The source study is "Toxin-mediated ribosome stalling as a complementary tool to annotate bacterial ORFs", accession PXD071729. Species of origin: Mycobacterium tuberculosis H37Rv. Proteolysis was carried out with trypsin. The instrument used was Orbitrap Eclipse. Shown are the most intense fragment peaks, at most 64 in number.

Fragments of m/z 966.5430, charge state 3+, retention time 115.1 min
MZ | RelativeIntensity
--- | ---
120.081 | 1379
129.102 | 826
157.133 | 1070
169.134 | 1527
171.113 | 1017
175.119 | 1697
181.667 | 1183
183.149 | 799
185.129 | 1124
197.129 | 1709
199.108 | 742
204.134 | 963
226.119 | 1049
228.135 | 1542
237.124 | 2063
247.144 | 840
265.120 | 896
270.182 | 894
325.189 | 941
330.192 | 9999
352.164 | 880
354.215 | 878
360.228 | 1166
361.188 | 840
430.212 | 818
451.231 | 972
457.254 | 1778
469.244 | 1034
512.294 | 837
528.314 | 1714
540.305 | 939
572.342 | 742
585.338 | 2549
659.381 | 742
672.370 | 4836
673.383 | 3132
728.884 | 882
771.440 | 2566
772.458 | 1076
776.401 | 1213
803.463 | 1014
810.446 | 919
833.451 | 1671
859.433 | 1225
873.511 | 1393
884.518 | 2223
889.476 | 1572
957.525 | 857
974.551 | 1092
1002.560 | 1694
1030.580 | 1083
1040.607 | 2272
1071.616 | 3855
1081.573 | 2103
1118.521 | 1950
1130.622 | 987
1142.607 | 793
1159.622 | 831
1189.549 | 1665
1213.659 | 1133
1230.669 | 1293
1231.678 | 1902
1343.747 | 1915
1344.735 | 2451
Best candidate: LALDEPHLLQTLGAGTNLGVLVSGPAGVGK - near certain, 99%
Formula: C129H217N35O40
Precursor error: +1.7 ppm
Share of listed intensity explained: 38%
Protein match: Conserved ATPase (Rv0435c, P96281)
Residues: 231-260
Residues whose order the peaks leave open: L1-A2, L3-H7, G13-L18, G19-V20, P25-A26, G27-V28, G29-K30
Interpreted peaks:
204.134	y2 +GK
360.228	y4 +GV
528.314	y6 +PA
585.338	y7 +G
672.370	y8 +S
771.440	y9 +V
884.518	y10 +L
1040.607	y12 +GV
185.129	b2 +LA
776.401	b7
889.476	b8 +L
1002.560	b9 +L
1130.622	b10 +Q
1231.678	b11 +T
1344.735	b12 +L
129.102	y1-18
512.294	y12-17(2+)
1213.659	b11-18
157.133	a2
226.119	int. GPA
228.135	int. AGV
270.182	int. LGV
325.189	int. PAGV